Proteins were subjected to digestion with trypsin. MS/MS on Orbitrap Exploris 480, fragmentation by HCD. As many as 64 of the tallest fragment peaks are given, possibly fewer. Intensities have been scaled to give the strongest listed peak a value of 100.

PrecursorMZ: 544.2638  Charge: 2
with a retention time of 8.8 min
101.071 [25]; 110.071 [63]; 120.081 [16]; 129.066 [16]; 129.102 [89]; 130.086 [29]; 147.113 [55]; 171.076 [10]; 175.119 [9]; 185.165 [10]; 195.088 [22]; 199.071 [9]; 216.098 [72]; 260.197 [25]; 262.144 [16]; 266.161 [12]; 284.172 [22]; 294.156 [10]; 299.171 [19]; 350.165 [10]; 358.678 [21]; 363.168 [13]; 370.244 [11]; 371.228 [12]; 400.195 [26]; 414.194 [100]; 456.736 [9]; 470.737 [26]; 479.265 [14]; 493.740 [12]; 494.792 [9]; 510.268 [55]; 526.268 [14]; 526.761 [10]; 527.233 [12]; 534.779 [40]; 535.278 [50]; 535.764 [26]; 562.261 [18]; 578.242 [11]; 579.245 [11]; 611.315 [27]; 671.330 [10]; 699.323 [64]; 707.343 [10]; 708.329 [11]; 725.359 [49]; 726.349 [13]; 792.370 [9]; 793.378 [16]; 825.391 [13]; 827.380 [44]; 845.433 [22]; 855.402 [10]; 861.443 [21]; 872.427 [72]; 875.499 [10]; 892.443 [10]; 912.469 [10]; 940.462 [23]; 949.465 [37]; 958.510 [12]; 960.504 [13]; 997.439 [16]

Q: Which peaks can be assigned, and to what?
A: 110.071 Imm-H, 120.081 Imm-F, 129.102 y1-H2O, 130.086 y1-NH3, 147.113 y1, 199.071 b2-NH3, 216.098 b2, 266.161 y2-H2O, 284.172 y2, 363.168 b3, 493.740 y8++, 510.268 y4, 611.315 y5, 707.343 y6-H2O, 708.329 y6-NH3, 725.359 y6, 855.402 y7-NH3, 872.427 y7

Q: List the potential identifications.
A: TNFNTPEHK
Chance of being right: 99%

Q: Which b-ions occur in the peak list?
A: b2 and b3.